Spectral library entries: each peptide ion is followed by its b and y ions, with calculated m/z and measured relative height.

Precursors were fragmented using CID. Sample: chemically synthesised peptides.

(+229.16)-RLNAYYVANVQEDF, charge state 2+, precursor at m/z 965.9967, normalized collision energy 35
386.271: 4 <b1>
499.355: 7 <b2>
538.214: 2 <y4>
555.319: 4 <b7²⁺>
590.837: 6 <b8²⁺>
613.398: 2 <b3>
637.283: 2 <y5>
647.859: 24 <b9²⁺>
684.435: 3 <b4>
697.393: 13 <b10²⁺>
761.422: 25 <b11²⁺>
822.363: 3 <y7>
825.944: 19 <b12²⁺>
847.499: 12 <b5>
883.457: 100 <b13²⁺>
921.431: 8 <y8>
1010.562: 9 <b6>
1084.495: 1 <y9>
1109.630: 16 <b7>
1180.668: 11 <b8>
1294.711: 8 <b9>
1393.779: 11 <b10>
1521.838: 2 <b11>

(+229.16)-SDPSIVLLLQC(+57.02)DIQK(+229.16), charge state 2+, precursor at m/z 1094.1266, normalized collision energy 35
317.202: 3 <b1>
376.276: 12 <y1>
432.229: 100 <b2>
504.334: 15 <y2>
529.282: 1 <b3>
616.314: 13 <b4>
617.418: 46 <y3>
623.855: 2 <y8²⁺>
729.398: 33 <b5>
729.931: 6 <y10²⁺>
732.445: 14 <y4>
828.466: 42 <b6>
829.989: 11 <y12²⁺>
878.516: 1 <y13²⁺>
892.476: 31 <y5>
936.029: 1 <y14²⁺>
941.551: 49 <b7>
1020.535: 27 <y6>
1054.635: 54 <b8>
1133.619: 52 <y7>
1167.719: 27 <b9>
1246.703: 37 <y8>
1295.777: 16 <b10>
1359.787: 39 <y9>
1455.808: 4 <b11>
1458.855: 29 <y10>
1570.835: 28 <b12>
1571.939: 19 <y11>
1658.971: 2 <y12>
1683.919: 7 <b13>
1756.024: 87 <y13>
1811.977: 6 <b14>
1871.051: 3 <y14>

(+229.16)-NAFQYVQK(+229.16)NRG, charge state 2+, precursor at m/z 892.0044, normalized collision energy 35
344.213: 20 <b1>
346.183: 2 <y3>
415.250: 26 <b2>
416.254: 6 <y5²⁺>
547.319: 6 <y7²⁺>
562.319: 22 <b3>
611.349: 11 <y8²⁺>
684.883: 26 <y9²⁺>
690.377: 45 <b4>
703.441: 31 <y4>
719.416: 28 <b8²⁺>
720.401: 25 <y10²⁺>
776.438: 18 <b9²⁺>
831.500: 48 <y5>
853.441: 69 <b5>
854.488: 100 <b10²⁺>
930.568: 18 <y6>
952.509: 25 <b6>
1080.568: 20 <b7>
1093.632: 49 <y7>
1221.690: 34 <y8>
1368.759: 29 <y9>
1437.825: 5 <b8>
1439.796: 22 <y10>
1551.868: 8 <b9>

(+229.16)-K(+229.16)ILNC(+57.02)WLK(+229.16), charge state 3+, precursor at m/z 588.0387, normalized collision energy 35
188.642: 2 <y1²⁺>
294.218: 43 <b1²⁺>
350.760: 68 <b2²⁺>
376.276: 76 <y1>
407.302: 78 <b3²⁺>
418.239: 1 <y4²⁺>
464.323: 48 <b4²⁺>
475.260: 1 <y5²⁺>
489.360: 100 <y2>
544.339: 48 <b5²⁺>
587.428: 4 <b1>
588.344: 2 <y7²⁺>
637.378: 49 <b6²⁺>
675.439: 54 <y3>
693.920: 27 <b7²⁺>
700.512: 10 <b2>
813.596: 12 <b3>
835.470: 32 <y4>
927.639: 14 <b4>
949.513: 40 <y5>
1062.597: 15 <y6>
1087.670: 5 <b5>
1175.681: 8 <y7>
1273.749: 3 <b6>
1386.833: 3 <b7>